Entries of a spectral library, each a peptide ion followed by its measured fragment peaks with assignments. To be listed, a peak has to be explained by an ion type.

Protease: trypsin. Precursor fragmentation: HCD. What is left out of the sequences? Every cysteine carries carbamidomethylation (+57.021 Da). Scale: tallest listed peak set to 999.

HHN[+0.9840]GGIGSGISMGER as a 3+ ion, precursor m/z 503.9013
104.05 58 imm M
110.07 434 imm H
115.05 150 int GG
127.05 36 int GS-H2O
143.12 197 int GI-CO
145.06 49 int GS
158.09 82 y1-NH3
159.08 55 int GE-CO
171.11 91 int GI
173.13 50 int IS-CO
175.12 253 y1
184.07 57 int GSG-H2O
187.07 84 int GE
191.08 68 int SM-CO
201.12 96 int IS
202.08 38 int GSG
219.08 34 int SM
240.13 39 int IGS-H2O
247.13 41 a2
252.60 41 b5++
258.14 66 int IGS
275.13 261 b2
337.65 89 b7++
344.16 87 y3-NH3
361.18 282 y3
367.14 38 int HN[+0.9840]GG
372.17 119 b8-H2O++
390.15 49 b3
400.68 98 b9-H2O++
409.68 52 b9++
475.20 33 y4-NH3
486.18 96 b5-H2O
492.22 236 y4
562.23 34 y5-NH3
579.26 999 y5
617.28 100 b6
656.29 32 b7-H2O
674.30 93 b7
692.34 89 y6
749.36 191 y7
800.34 105 b9-H2O
818.35 207 b9
836.40 59 y8
893.41 115 y9
Conf.: secure

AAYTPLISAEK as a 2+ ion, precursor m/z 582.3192
84.05 243 imm E-H2O
84.08 175 imm K-NH3
86.10 999 imm L/I
102.06 215 imm E
115.09 166 a2
129.10 235 y1-H2O
130.09 101 y1-NH3
136.08 747 imm Y
143.08 117 b2
147.11 256 y1
306.15 69 b3
324.23 29 int PLI
379.23 82 y7++
407.19 45 b4
434.23 106 y4
502.28 46 y9-H2O++
547.31 89 y5
660.39 53 y6
757.45 315 y7
Conf.: secure